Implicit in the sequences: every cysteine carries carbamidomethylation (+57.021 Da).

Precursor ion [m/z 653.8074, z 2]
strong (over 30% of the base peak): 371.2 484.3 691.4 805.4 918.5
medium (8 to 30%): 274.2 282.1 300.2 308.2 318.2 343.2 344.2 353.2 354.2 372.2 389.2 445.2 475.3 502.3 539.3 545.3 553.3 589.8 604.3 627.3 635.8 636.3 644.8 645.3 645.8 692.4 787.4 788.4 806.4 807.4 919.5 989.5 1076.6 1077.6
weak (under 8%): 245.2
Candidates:
1. ETSALNSENVDK, 99%
Modifications: none
Matched intensity: 69%
Bonds covered: 7 of 11
From protein: GTP-binding protein YPT31/YPT8 (YPT31, P38555)
Residues whose order the peaks leave open: E1-T2, N9-K12
Labelled peaks:
245.2  y2-NH3
300.2  b3-H2O
318.2  b3
343.2  y3-H2O
371.2  b4-H2O
372.2  b4-H2O isotope
389.2  b4
475.3  y4
484.3  b5-H2O
502.3  b5
604.3  y5
644.8  p-H2O++
691.4  y6
692.4  y6 isotope
787.4  y7-H2O
805.4  y7
806.4  y7 isotope
918.5  y8
919.5  y8 isotope
989.5  y9
1076.6  y10

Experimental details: The sample analysed here came from Saccharomyces cerevisiae. Label-free proteomics of vacuoles isolated from wild-type and vps35Δ (retromer-deficient) Saccharomyces cerevisiae BY4741 cells harvested at stationary phase. The aim is to identify retromer cargoes that accumulate on vacuoles when retromer fails and that promote vacuolar membrane curvature linked to lipid droplet degradation. Sample details: strain: BY4741; material: isolated vacuoles; genotype: wild type; time: stationary phase. The peptides come from proteins digested with trypsin. Fragments were measured at unit resolution, so match them within 0.5 m/z.